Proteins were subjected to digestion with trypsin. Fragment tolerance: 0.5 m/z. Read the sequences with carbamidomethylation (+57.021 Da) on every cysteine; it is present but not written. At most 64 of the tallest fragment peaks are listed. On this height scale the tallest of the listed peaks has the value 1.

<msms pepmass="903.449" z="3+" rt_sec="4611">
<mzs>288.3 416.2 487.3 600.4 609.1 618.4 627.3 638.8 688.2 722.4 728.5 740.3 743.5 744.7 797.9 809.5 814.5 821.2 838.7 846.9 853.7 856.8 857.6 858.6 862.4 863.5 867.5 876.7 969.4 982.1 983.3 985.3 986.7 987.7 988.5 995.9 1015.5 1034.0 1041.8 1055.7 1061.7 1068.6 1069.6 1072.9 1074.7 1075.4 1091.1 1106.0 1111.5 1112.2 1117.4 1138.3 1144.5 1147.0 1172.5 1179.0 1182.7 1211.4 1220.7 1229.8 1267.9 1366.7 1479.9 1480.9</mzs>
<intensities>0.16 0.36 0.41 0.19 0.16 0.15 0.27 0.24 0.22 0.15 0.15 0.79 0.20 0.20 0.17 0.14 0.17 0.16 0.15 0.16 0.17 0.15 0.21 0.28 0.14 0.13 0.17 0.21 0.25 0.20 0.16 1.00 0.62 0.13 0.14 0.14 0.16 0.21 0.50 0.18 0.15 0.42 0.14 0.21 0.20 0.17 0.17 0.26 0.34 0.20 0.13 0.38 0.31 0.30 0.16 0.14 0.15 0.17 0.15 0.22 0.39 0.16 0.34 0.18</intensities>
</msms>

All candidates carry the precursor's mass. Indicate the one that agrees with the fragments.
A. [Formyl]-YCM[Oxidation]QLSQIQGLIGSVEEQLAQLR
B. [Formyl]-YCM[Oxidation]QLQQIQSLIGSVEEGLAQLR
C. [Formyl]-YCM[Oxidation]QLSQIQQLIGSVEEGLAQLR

[Formyl]-YCM[Oxidation]QLSQIQGLIGSVEEQLAQLR, choice A. Looking at matched b and y ions, we get 19 for A, 12 for B and 12 for C.

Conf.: probable
Peak assignments:
288.3	y2
416.2	y3
487.3	y4
600.4	y5
728.5	y6
857.6	y7
986.7	y8
1172.5	y10
1229.8	y11
821.2	y15(2+)
985.3	y18(2+)
1041.8	y19(2+)
1106.0	y20(2+)
627.3	b4
1068.6	b8
1366.7	b11
1479.9	b12
862.4	b15(2+)
1111.5	b19(2+)
1147.0	b20(2+)
1211.4	b21(2+)
1267.9	b22(2+)
722.4	b5-H2O
982.1	b17-H2O(2+)
1138.3	b20-H2O(2+)
740.3	b5 or b12(2+)
987.7	y8+i
1069.6	b8+i
1480.9	b12+i